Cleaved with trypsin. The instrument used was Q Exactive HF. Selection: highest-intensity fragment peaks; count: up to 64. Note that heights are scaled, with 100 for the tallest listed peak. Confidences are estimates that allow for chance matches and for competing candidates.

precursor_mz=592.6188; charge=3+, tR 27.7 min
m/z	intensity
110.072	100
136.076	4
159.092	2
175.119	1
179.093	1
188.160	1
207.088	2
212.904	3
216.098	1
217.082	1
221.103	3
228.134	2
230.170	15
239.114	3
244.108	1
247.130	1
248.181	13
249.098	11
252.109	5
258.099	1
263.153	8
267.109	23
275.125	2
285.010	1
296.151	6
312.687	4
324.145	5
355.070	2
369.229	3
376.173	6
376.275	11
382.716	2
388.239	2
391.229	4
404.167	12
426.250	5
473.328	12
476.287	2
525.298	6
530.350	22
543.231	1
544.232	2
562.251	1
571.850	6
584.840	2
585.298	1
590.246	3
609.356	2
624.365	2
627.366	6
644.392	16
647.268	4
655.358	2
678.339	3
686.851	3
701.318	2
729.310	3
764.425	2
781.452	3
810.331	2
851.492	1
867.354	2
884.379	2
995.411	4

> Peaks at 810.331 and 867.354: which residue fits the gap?
Spacing 57.023 -> glycine (G), residue mass 57.021.

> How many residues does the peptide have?
A total of 13 residues.

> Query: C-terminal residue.
It is lysine (K).

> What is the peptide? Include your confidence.
[Acetyl]-SHHWGYGQHNGPK[TMT6plex]
Assignment confidence: 0.99

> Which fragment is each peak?
376.275: y1 | 473.328: y2 | 530.350: y3 | 644.392: y4 | 781.452: y5 | 391.229: y5²⁺ | 686.851: y10²⁺ | 267.109: b2 | 404.167: b3 | 590.246: b4 | 647.268: b5 | 810.331: b6 | 867.354: b7 | 995.411: b8 | 627.366: y4-NH3 | 764.425: y5-NH3 | 382.716: y5-NH3²⁺ | 585.298: y9-NH3²⁺ | 678.339: y10-NH3²⁺ | 249.098: b2-H2O | 239.114: a2 | 376.173: a3 | 562.251: a4 | 244.108: int WG | 247.130: int HH-CO | 252.109: int HN | 275.125: int HH | 296.151: int HW-CO | 324.145: int HW | 544.232: int HWGY | 110.072: imm(H) | 136.076: imm(Y) | 159.092: imm(W) | 230.170: whole tag

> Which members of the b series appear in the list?
b2, b3, b4, b5, b6, b7 and b8.